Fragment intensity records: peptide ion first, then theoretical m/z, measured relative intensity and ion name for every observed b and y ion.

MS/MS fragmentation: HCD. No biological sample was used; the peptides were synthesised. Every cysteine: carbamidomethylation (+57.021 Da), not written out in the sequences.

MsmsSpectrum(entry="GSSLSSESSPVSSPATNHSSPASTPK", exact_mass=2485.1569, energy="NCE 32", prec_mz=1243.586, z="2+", MZ=[147.113, 232.093, 244.166, 345.177, 345.213, 432.245, 519.241, 600.335, 647.823, 648.284, 687.367, 691.339, 735.316, 774.399, 822.348, 832.916, 876.432, 911.458, 919.400, 919.948, 984.469, 1018.469, 1025.501, 1027.967, 1027.985, 1071.483, 1071.501, 1105.501, 1126.549, 1171.559, 1192.533, 1197.586, 1294.639, 1381.671, 1468.703, 1567.771, 1664.824, 1751.856, 1838.888, 1886.836], I=[50, 71, 581, 67, 158, 98, 49, 560, 87, 44, 214, 36, 85, 309, 126, 443, 136, 305, 43, 163, 67, 68, 166, 125, 125, 140, 140, 68, 202, 78, 49, 94, 1000, 384, 454, 81, 812, 172, 145, 57], assignment=["y1", "b3", "y2", "b4", "y3", "y4", "b6", "y6", "y13++", "b7", "y7", "y14++", "b8", "y8", "b9", "y17++", "y18++", "y9", "b10", "y19++", "y20++", "b11", "y10", "b22++", "y21++", "b23++", "y22++", "b12", "y11", "y24++", "b13", "y12", "y13", "y14", "y15", "y16", "y17", "y18", "y19", "b20"])

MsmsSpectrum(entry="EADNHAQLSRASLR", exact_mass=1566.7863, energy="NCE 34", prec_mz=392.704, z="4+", MZ=[175.119, 288.203, 345.206, 375.235, 380.220, 401.748, 418.234, 446.272, 456.576, 465.778, 480.255, 501.296, 569.826], I=[378, 77, 231, 51, 442, 371, 205, 75, 313, 407, 122, 1000, 229], assignment=["y1", "y2", "y6++", "y3", "y10+++", "y7++", "y11+++", "y4", "y12+++", "y8++", "y13+++", "y9++", "y10++"])

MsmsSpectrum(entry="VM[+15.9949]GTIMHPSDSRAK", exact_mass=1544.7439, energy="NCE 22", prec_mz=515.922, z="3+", MZ=[147.113, 247.111, 304.133, 380.701, 393.685, 449.230, 461.283, 514.751, 518.264, 543.241, 571.293, 576.310, 621.817, 649.305, 650.327, 723.845, 760.395, 786.364, 897.454], I=[26, 150, 10, 140, 87, 24, 34, 44, 10, 19, 35, 10, 32, 25, 1000, 342, 97, 46, 10], assignment=["y1", "b2", "b3", "y7++", "b7++", "y8++", "y4", "y9++", "b5", "b10++", "y10++", "y5", "y11++", "b6", "y12++", "y13++", "y7", "b7", "y8"])

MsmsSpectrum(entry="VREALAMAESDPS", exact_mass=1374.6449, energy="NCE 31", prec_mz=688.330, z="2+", MZ=[106.050, 203.103, 256.177, 318.130, 320.692, 385.219, 386.213, 405.162, 421.731, 456.257, 486.253, 569.341, 605.241, 640.378, 771.418, 842.455, 971.498, 1058.530, 1173.557], I=[2, 1000, 7, 68, 6, 12, 21, 6, 30, 19, 17, 57, 20, 123, 186, 136, 105, 60, 710], assignment=["y1", "y2", "b2", "y3", "b6++", "b3", "b7++", "y4", "b8++", "b4", "b9++", "b5", "y6", "b6", "b7", "b8", "b9", "b10", "b11"])

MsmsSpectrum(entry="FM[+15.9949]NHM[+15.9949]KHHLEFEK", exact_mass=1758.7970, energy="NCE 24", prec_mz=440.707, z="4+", MZ=[147.113, 212.116, 273.610, 276.155, 295.111, 313.828, 333.179, 347.128, 356.526, 365.825, 401.708, 403.520, 405.538, 409.154, 411.175, 423.224, 446.534, 451.224, 470.238, 479.705, 489.238, 495.557, 534.285, 538.250, 546.213, 548.234, 552.266, 604.776, 607.803, 665.350, 669.298, 676.332, 693.248, 733.354, 742.832, 802.409, 821.343, 939.468], I=[223, 4, 72, 40, 69, 13, 131, 34, 3, 78, 370, 221, 164, 19, 24, 196, 149, 109, 152, 33, 796, 96, 61, 1000, 50, 141, 289, 16, 99, 110, 117, 25, 4, 8, 107, 34, 7, 14], assignment=["y1", "y3++", "b4++", "y2", "b2", "y7+++", "y5++", "b5++", "y8+++", "b8+++", "y6++", "b9+++", "y9+++", "b3", "b6++", "y3", "b10+++", "y10+++", "y7++", "b7++", "y11+++", "b11+++", "y8++", "y12+++", "b4", "b8++", "y4", "b9++", "y9++", "y5", "b10++", "y10++", "b5", "y11++", "b11++", "y6", "b6", "y7"])

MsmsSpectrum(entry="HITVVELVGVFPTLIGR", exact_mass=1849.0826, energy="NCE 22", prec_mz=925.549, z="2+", MZ=[175.119, 232.140, 251.150, 345.224, 352.198, 451.266, 458.309, 550.335, 559.356, 656.409, 679.377, 792.461, 803.477, 891.530, 902.546, 948.551, 959.567, 1047.620, 1058.636, 1171.720, 1194.688, 1300.762, 1399.831, 1498.899, 1505.873, 1599.947, 1618.957, 1713.031], I=[29, 193, 577, 79, 93, 157, 18, 260, 9, 353, 197, 403, 614, 897, 219, 222, 1000, 420, 315, 124, 173, 185, 116, 44, 13, 269, 44, 14], assignment=["y1", "y2", "b2", "y3", "b3", "b4", "y4", "b5", "y5", "y6", "b6", "b7", "y7", "b8", "y8", "b9", "y9", "b10", "y10", "y11", "b11", "y12", "y13", "y14", "b14", "y15", "b15", "y16"])

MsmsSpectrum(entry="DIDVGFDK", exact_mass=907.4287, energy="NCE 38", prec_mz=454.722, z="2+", MZ=[147.113, 229.118, 262.140, 344.145, 409.208, 466.230, 565.298, 680.325], I=[975, 567, 1000, 179, 427, 969, 512, 740], assignment=["y1", "b2", "y2", "b3", "y3", "y4", "y5", "y6"])

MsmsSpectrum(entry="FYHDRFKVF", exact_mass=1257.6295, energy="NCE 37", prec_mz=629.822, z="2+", MZ=[166.086, 265.155, 448.198, 474.756, 497.748, 547.283, 696.419, 811.446, 948.505, 994.489, 1111.568], I=[471, 246, 228, 223, 370, 630, 289, 577, 1000, 579, 224], assignment=["y1", "y2", "b3", "y7++", "b7++", "b8++", "y5", "y6", "y7", "b7", "y8"])

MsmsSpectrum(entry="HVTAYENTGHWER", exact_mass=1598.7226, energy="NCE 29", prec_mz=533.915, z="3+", MZ=[175.119, 237.135, 304.162, 314.154, 342.664, 393.188, 409.219, 450.210, 490.241, 572.283, 596.263, 627.300, 631.781, 682.305, 684.321, 713.313, 731.839, 785.369, 899.412, 1028.454], I=[366, 624, 118, 135, 99, 161, 146, 204, 435, 197, 334, 301, 178, 1000, 399, 161, 311, 191, 206, 133], assignment=["y1", "b2", "y2", "y4++", "y5++", "y6++", "b4", "y7++", "y3", "b5", "y9++", "y4", "y10++", "y11++", "y5", "b12++", "y12++", "y6", "y7", "y8"])

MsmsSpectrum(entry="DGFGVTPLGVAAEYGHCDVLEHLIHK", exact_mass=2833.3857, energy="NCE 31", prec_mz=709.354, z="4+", MZ=[147.113, 173.056, 284.172, 320.124, 377.146, 397.256, 476.214, 631.309, 647.399, 700.859, 729.370, 753.384, 776.441, 787.067, 787.398, 810.901, 875.422, 889.525, 910.941, 946.460, 995.994, 1024.505, 1081.047, 1103.621, 1129.573, 1180.097, 1263.651], I=[111, 32, 164, 158, 236, 56, 59, 55, 59, 42, 62, 640, 37, 465, 432, 169, 108, 52, 356, 636, 129, 1000, 354, 48, 365, 36, 56], assignment=["y1", "b2", "y2", "b3", "b4", "y3", "b5", "y16+++", "y5", "y11++", "y12++", "y20+++", "y6", "y21+++", "b8", "y13++", "y14++", "y7", "y15++", "y16++", "y17++", "y18++", "y19++", "y9", "y20++", "y21++", "y10"])

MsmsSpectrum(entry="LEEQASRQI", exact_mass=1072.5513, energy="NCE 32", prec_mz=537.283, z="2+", MZ=[132.102, 243.134, 260.160, 287.669, 351.698, 372.177, 407.706, 416.262, 471.736, 480.741, 500.235, 503.294, 574.331, 702.389, 814.405, 831.432, 942.464, 960.474], I=[30, 686, 23, 4, 13, 96, 39, 87, 19, 5, 25, 421, 713, 510, 172, 1000, 96, 278], assignment=["y1", "b2", "y2", "y5++", "y6++", "b3", "b7++", "y3", "b8++", "y8++", "b4", "y4", "y5", "y6", "b7", "y7", "b8", "y8"])